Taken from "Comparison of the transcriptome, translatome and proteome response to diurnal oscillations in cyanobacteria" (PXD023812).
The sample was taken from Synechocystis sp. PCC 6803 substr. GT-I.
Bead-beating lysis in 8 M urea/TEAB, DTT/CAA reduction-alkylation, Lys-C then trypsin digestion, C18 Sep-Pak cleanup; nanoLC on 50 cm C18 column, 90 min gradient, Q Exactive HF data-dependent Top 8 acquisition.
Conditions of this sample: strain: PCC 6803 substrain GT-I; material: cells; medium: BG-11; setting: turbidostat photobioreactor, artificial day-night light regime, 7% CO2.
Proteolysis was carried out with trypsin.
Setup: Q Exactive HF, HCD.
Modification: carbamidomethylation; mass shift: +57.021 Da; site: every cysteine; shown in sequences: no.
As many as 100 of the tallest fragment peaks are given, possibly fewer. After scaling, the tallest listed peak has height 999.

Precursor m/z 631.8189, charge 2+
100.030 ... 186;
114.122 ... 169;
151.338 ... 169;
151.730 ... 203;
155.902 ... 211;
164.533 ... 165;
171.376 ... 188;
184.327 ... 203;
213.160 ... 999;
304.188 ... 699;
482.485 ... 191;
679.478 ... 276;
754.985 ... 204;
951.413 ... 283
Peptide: VLVPTM[Oxidation]DNETK (low, 60%); else anything else (low, 40%)
Peak assignments: 951.413: y8, 213.160: b2